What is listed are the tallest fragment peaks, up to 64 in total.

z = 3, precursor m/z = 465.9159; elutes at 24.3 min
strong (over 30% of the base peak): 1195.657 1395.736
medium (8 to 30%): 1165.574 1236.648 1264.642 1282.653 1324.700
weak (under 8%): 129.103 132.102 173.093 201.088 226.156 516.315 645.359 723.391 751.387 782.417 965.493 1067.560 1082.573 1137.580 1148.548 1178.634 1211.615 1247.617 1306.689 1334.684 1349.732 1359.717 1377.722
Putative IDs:
- AEKREHEREVL | favoured
- AEKREHEREVI | outside chance
Observed mass: 1394.726 Da
Peak labels (first sequence): 132.102: y1 | 173.093: a2 | 201.088: b2 | 516.315: y4 | 645.359: y5 | 723.391: a6 | 751.387: b6 | 782.417: y6 | 1067.560: y8 | 1137.580: a9 | 1148.548: b9-NH3 | 1165.574: b9 | 1178.634: y9-NH3 | 1195.657: y9 | 1236.648: a10 | 1247.617: b10-NH3 | 1264.642: b10 | 1306.689: y10-H2O | 1324.700: y10 | 1395.736: p

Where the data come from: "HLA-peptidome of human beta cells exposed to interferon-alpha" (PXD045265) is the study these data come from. organism=Homo sapiens. Recorded for this sample: strain: ECN90 beta-cell line; material: pancreatic beta cells; treatment: interferon-alpha; fraction: even HPLC fractions pool. The spectra come from peptides that were not subjected to protease digestion. Which instrument? Q Exactive HF.